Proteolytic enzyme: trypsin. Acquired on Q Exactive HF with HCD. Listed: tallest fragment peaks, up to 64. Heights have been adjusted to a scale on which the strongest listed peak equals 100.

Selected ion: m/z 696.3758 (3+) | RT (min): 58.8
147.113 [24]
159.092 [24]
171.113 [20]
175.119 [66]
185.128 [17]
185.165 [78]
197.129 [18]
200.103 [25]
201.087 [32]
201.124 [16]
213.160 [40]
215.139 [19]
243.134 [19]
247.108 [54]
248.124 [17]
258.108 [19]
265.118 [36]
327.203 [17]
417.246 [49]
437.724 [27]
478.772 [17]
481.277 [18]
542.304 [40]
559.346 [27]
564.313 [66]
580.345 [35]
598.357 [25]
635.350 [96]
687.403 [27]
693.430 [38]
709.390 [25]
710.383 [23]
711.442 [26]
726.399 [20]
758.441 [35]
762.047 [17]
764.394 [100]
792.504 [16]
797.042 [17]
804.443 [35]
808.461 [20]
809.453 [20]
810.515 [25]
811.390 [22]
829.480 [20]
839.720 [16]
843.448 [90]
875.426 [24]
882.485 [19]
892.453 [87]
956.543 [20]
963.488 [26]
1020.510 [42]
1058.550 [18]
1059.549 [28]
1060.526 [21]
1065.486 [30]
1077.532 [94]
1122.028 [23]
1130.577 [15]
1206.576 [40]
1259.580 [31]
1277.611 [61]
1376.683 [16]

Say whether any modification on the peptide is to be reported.
Nope.

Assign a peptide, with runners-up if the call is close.
  VLGGLGTLVAEGGAQEAFLER (99%)

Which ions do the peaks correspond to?
LG internal (171.11) | y1 (175.12) | a2 (185.17) | TL-18 internal (197.13) | AQ internal (200.10) | AE internal (201.09) | b2 (213.16) | TL internal (215.14) | LE internal (243.13) | QE internal (258.11) | b4 (327.20) | y3 (417.25) | y7-18^2+ (437.72) | y4 (564.31) | b7-18 (580.35) | b7 (598.36) | y5 (635.35) | b8-18 (693.43) | b8 (711.44) | y6 (764.39) | b9-18 (792.50) | b9 (810.52) | y7-17 (875.43) | y7 (892.45) | y8 (963.49) | y9 (1020.51) | y10 (1077.53) | y11 (1206.58) | y12 (1277.61) | y13 (1376.68)
Further peaks fit a co-eluting peptide: EYLADIDRYHWFDIRPADEELAAQLEAVK, 5+, precursor 696.15. Ions: y1 (147.11) | y5 (559.35) | y6 (687.40) | y7 (758.44) | y8 (829.48)